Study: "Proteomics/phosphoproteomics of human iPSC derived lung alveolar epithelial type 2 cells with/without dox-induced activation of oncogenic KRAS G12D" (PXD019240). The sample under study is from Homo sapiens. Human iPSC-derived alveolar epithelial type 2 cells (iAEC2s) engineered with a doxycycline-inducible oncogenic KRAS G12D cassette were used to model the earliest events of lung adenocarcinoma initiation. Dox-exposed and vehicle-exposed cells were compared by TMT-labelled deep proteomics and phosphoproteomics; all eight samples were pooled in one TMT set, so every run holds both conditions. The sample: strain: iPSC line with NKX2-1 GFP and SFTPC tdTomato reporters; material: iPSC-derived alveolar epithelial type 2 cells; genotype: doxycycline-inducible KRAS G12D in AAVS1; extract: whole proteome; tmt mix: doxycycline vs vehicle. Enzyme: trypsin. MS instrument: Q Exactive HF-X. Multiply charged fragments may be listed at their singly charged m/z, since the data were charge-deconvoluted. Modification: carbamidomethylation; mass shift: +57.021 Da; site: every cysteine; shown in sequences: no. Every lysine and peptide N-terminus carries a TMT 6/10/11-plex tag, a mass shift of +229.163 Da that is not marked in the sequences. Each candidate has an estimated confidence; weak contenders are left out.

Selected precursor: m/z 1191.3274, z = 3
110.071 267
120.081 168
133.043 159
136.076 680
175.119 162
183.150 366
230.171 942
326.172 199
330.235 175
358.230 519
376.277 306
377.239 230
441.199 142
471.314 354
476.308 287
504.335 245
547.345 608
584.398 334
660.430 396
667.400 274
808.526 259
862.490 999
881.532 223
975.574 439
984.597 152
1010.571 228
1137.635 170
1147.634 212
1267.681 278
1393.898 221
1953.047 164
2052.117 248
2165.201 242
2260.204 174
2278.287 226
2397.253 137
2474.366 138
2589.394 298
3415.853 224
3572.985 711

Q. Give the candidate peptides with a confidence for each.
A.
1. QLLLTADDRVNPCIGGVILFHETLYQK, probability 0.99

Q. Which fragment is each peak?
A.
110.071,imm. H
120.081,imm. F
133.043,imm. C(cam)
136.076,imm. Y
230.171,cleaved tag
330.235,a1
358.230,b1
376.277,y1
471.314,b2
504.335,y2
584.398,b3
667.400,y3
881.532,y5
984.597,b7
1010.571,y6
1147.634,y7
1953.047,b16
2052.117,b17
2165.201,b18
2278.287,b19